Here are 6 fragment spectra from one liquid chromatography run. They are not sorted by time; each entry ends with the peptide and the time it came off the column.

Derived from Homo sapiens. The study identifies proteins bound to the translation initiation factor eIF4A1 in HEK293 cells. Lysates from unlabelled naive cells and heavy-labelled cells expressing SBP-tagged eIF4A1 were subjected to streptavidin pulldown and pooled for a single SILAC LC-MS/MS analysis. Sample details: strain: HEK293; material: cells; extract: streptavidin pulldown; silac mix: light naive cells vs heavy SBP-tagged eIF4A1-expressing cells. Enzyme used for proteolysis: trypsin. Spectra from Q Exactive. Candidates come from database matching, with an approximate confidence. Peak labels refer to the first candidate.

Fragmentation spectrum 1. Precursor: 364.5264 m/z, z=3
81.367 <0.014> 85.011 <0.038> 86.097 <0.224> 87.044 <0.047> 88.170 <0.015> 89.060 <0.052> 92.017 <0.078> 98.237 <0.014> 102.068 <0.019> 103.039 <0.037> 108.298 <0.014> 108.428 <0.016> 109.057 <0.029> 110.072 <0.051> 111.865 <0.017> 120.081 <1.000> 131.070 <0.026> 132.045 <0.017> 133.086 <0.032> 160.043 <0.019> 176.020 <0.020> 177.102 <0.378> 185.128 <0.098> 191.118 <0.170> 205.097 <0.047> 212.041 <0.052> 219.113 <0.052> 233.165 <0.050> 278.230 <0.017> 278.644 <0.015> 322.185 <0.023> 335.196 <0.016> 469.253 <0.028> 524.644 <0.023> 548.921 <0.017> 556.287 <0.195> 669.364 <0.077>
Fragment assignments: 185.128 = y1+, 322.185 = y2+, 469.253 = y3+, 556.287 = y4+, 278.644 = y4++, 669.364 = y5+, 205.097 = b2+, 177.102 = a2+, 191.118 = internal FA-CO, 219.113 = internal FA, 86.097 = imm L/I, 110.072 = imm H, 120.081 = imm F
Interpretation: GFAFISFHR(+10)
Confidence in the match: 99%
Elution time: 69.0 minutes

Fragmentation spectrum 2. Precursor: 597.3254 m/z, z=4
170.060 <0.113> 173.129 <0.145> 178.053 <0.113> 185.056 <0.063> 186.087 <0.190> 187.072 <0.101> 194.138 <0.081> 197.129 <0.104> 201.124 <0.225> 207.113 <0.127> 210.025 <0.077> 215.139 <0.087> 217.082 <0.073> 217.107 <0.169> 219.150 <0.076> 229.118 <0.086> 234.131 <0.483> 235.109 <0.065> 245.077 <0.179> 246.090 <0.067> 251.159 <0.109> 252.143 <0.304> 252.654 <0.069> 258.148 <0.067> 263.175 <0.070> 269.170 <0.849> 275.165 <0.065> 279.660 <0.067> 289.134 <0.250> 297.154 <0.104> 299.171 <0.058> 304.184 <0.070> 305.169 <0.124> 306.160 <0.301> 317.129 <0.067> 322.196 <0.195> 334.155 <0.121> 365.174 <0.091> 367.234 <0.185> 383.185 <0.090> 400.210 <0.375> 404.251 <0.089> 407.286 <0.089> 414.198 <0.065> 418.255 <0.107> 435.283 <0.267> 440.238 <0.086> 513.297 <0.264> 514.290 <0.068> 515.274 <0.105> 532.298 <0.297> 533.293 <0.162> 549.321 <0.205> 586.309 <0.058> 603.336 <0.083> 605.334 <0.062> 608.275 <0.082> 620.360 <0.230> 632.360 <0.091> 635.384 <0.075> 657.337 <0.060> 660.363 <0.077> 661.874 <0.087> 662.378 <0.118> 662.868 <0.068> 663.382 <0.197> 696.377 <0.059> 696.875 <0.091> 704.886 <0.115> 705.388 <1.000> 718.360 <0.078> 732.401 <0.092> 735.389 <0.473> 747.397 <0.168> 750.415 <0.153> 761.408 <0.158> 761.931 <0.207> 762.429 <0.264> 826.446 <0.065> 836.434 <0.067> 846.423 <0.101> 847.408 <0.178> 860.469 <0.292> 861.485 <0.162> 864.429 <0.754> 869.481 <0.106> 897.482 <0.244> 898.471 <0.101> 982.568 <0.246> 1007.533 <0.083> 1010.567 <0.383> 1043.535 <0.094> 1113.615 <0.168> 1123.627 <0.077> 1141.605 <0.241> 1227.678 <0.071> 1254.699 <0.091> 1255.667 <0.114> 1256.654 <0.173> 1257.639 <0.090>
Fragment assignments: 269.170 = y2+, 400.210 = y3+, 513.297 = y4+, 660.363 = y5+, 747.397 = y6+, 1043.535 = y9+, 605.334 = y10++, 661.874 = y11++, 705.388 = y12++, 761.931 = y13++, 826.446 = y14++, 194.138 = b2+, 322.196 = b3+, 435.283 = b4+, 549.321 = b5+, 275.165 = b5++, 620.360 = b6+, 735.389 = b7+, 864.429 = b8+, 251.159 = y2-H2O+, 252.143 = y2-NH3+, 383.185 = y3-NH3+, 696.377 = y12-H2O++, 696.875 = y12-NH3++, 304.184 = b3-H2O+, 305.169 = b3-NH3+, 418.255 = b4-NH3+, 532.298 = b5-NH3+, 603.336 = b6-NH3+, 718.360 = b7-NH3+, 846.423 = b8-H2O+, 847.408 = b8-NH3+, 407.286 = a4+, 836.434 = a8+, 173.129 = internal IS-CO, 186.087 = internal GQ, 187.072 = internal AD, 201.124 = internal IS, 207.113 = internal SF-CO, 217.082 = internal DE-CO, 235.109 = internal SF, 245.077 = internal DE, 246.090 = internal MN, 297.154 = internal PAQ, 299.171 = internal GQL, 367.234 = internal SLR(+10), 414.198 = internal LNAD, 662.378 = y11++ iso1, 762.429 = y13++ iso1
Interpretation: K(+8)GQLNADEISLR(+10)PAQSFLMNK(+8)
Confidence in the match: 99%
Elution time: 70.8 minutes

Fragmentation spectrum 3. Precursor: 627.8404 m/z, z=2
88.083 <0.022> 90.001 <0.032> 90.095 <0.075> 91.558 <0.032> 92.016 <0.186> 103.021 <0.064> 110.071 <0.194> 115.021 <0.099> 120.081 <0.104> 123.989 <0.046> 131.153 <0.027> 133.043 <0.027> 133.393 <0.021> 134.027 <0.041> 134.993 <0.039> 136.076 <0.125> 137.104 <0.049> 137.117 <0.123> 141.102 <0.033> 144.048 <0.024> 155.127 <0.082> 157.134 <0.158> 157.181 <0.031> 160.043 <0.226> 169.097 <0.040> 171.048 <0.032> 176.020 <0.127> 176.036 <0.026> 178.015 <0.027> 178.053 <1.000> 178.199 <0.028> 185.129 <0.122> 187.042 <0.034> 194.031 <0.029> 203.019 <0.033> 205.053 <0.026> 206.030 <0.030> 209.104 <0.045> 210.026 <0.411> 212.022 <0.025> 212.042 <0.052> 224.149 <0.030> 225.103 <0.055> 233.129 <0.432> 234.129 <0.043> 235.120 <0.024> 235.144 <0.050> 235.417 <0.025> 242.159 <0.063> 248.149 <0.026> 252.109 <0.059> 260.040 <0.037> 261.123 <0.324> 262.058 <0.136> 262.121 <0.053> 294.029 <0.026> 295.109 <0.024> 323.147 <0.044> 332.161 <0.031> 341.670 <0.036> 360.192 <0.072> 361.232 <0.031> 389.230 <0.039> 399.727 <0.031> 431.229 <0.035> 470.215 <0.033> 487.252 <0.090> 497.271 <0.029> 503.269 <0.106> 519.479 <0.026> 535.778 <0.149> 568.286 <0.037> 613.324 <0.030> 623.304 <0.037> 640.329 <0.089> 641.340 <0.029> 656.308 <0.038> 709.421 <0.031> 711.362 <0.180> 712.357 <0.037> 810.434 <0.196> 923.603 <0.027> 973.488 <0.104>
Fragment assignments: 155.127 = y1+, 242.159 = y2+, 389.230 = y3+, 503.269 = y4+, 640.329 = y5+, 711.362 = y6+, 810.434 = y7+, 973.488 = y8+, 487.252 = y8++, 535.778 = y9++, 185.129 = b2+, 137.117 = y1-H2O+, 224.149 = y2-H2O+, 623.304 = y5-NH3+, 157.134 = a2+, 323.147 = internal AHN, 332.161 = internal APY, 360.192 = internal PYV, 431.229 = internal APYV, 470.215 = internal AHNF, 568.286 = internal PYVAH, 110.071 = imm H, 120.081 = imm F, 136.076 = imm Y
Interpretation: IAPYVAHNFSK(+8)
Confidence in the match: 99%
Elution time: 44.8 minutes

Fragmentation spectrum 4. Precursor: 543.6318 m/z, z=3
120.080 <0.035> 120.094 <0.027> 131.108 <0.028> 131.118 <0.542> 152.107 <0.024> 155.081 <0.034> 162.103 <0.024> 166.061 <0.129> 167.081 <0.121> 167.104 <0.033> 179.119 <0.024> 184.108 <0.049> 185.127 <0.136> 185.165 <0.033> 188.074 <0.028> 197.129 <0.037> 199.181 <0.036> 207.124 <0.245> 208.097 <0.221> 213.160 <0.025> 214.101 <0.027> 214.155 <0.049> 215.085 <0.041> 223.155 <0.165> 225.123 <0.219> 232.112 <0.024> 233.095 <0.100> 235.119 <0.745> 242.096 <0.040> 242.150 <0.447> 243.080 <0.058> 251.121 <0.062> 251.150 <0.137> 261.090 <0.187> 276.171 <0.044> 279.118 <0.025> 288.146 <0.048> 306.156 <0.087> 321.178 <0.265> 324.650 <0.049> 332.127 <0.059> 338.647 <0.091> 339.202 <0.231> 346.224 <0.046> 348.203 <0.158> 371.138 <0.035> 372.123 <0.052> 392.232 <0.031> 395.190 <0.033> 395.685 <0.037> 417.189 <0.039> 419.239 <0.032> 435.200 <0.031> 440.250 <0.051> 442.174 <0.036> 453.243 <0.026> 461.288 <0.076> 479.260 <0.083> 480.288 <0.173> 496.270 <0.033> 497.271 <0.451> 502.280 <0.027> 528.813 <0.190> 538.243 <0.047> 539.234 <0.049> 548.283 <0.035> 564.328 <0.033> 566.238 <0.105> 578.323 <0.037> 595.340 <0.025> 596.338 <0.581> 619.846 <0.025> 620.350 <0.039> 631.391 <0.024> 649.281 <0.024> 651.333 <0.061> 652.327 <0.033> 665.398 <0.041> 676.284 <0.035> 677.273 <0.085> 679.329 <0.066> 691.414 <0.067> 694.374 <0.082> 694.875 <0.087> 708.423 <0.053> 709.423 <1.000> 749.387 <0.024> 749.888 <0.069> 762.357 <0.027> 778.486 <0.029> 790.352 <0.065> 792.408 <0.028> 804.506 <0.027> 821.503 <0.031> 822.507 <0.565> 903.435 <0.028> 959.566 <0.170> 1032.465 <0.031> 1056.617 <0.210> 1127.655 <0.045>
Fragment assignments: 185.127 = y1+, 339.202 = y3+, 440.250 = y4+, 497.271 = y5+, 596.338 = y6+, 709.423 = y7+, 822.507 = y8+, 959.566 = y9+, 480.288 = y9++, 1056.617 = y10+, 528.813 = y10++, 1127.655 = y11+, 564.328 = y11++, 242.150 = b2+, 694.374 = b13++, 479.260 = y5-H2O+, 578.323 = y6-H2O+, 691.414 = y7-H2O+, 619.846 = y12-H2O++, 749.888 = y14-NH3++, 225.123 = b2-NH3+, 790.352 = b7-NH3+, 395.190 = b7-H2O++, 395.685 = b7-NH3++, 903.435 = b8-NH3+, 214.155 = a2+, 155.081 = internal PG, 185.165 = internal IV-CO, 207.124 = internal PH-CO, 213.160 = internal IV, 223.155 = internal HI-CO, 233.095 = internal ME-CO, 235.119 = internal PH, 243.080 = internal ME-H2O, 251.150 = internal HI, 261.090 = internal ME, 306.156 = internal APH, 332.127 = internal MEA, 348.203 = internal PHI, 419.239 = internal APHI, 435.200 = internal EAPH, 461.288 = internal PHII, 694.875 = b13++ iso1
Interpretation: LQMEAPHIIVGTPGR(+10)
Confidence in the match: 99%
Elution time: 62.7 minutes

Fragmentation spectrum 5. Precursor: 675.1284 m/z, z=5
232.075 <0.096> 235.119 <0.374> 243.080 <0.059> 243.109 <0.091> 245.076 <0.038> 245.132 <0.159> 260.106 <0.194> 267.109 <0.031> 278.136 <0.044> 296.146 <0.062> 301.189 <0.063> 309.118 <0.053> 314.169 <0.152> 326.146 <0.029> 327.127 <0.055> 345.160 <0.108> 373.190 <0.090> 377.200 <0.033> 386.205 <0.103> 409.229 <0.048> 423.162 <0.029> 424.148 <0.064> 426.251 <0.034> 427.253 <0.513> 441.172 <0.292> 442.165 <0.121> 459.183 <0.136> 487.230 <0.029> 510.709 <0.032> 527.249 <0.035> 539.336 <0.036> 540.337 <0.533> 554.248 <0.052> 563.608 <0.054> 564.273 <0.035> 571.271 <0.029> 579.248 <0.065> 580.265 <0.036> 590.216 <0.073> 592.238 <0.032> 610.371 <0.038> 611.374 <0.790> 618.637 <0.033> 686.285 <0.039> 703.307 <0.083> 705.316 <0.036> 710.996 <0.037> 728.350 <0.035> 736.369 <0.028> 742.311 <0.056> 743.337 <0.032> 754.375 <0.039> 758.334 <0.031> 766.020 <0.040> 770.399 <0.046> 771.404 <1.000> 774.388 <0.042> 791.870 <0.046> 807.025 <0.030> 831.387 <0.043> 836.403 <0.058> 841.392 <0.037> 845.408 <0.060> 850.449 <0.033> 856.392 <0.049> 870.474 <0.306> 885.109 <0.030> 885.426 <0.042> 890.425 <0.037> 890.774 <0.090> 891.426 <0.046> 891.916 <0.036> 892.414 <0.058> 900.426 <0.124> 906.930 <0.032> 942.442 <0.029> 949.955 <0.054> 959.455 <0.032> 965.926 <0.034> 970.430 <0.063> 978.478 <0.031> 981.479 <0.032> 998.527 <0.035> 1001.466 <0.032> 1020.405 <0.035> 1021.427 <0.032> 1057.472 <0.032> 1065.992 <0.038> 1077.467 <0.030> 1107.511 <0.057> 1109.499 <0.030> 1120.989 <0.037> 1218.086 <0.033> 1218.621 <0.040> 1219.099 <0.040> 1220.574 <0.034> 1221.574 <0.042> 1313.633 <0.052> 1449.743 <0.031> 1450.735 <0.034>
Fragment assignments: 314.169 = y2+, 427.253 = y3+, 540.337 = y4+, 611.374 = y5+, 771.404 = y6+, 386.205 = y6++, 870.474 = y7+, 998.527 = y8+, 1313.633 = y11+, 1449.743 = y12+, 850.449 = y14++, 245.132 = b2+, 373.190 = b3+, 487.230 = b4+, 703.307 = b6+, 754.375 = y6-NH3+, 377.200 = y6-H2O++, 686.285 = b6-NH3+, 232.075 = internal C(cam)A, 235.119 = internal PH, 243.109 = internal QN, 245.076 = internal DE, 260.106 = internal MQ, 267.109 = internal EH, 345.160 = internal C(cam)AI, 459.183 = internal QNTD, 579.248 = internal PHSQE, 742.311 = internal PHSQEY, 1450.735 = y12+ iso1
Interpretation: IMQNTDPHSQEYVEHLK(+8)DEAQVC(cam)AIIER(+10)
Confidence in the match: 99%
Elution time: 68.7 minutes

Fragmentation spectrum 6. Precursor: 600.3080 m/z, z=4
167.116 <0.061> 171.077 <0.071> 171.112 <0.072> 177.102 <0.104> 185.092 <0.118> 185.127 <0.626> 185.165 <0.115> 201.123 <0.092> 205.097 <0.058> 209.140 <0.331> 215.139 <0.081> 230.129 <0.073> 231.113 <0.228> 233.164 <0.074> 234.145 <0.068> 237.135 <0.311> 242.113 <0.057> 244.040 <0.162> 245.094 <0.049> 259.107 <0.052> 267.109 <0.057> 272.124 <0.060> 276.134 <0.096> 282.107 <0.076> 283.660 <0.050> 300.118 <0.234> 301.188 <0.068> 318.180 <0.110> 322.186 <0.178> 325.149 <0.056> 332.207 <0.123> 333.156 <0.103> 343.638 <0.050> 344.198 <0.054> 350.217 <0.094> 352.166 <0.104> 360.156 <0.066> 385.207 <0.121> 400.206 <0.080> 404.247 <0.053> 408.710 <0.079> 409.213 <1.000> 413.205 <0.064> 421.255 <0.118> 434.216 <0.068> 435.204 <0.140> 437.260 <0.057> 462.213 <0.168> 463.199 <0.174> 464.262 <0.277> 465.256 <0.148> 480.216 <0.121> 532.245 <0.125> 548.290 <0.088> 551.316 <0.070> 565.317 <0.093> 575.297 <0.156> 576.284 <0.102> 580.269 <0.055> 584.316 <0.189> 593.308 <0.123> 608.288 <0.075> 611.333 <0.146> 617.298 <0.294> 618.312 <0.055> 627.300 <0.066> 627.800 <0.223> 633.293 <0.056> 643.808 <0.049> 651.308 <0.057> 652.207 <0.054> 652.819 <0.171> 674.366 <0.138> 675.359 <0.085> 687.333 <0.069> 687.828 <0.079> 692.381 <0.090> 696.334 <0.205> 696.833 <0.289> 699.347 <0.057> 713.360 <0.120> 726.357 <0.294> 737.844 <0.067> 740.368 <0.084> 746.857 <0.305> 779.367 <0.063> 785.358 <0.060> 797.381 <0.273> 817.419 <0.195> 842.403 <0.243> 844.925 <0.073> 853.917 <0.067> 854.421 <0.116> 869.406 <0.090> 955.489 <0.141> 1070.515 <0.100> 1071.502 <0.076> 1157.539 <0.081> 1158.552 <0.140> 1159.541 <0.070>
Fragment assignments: 185.127 = y1+, 551.316 = y4+, 817.419 = y6+, 409.213 = y6++, 532.245 = y8++, 617.298 = y10++, 652.819 = y11++, 696.334 = y12++, 746.857 = y13++, 797.381 = y14++, 853.917 = y15++, 276.134 = b2+, 333.156 = b3+, 593.308 = b5+, 692.381 = b6+, 167.116 = y1-H2O+, 400.206 = y6-H2O++, 1158.552 = y9-H2O+, 1159.541 = y9-NH3+, 580.269 = y9-NH3++, 608.288 = y10-H2O++, 643.808 = y11-H2O++, 687.333 = y12-H2O++, 844.925 = y15-H2O++, 259.107 = b2-NH3+, 462.213 = b4-H2O+, 463.199 = b4-NH3+, 575.297 = b5-H2O+, 576.284 = b5-NH3+, 674.366 = b6-H2O+, 565.317 = a5+, 171.112 = internal GI, 177.102 = internal FG-CO, 205.097 = internal FG, 215.139 = internal LT, 267.109 = internal HE, 318.180 = internal GFI, 352.166 = internal FGF, 360.156 = internal IMD, 696.833 = y12++ iso1, 854.421 = y15++ iso1
Interpretation: QFGFIVLTTSAGIMDHEEAR(+10)R(+10)
Confidence in the match: 99%
Elution time: 82.7 minutes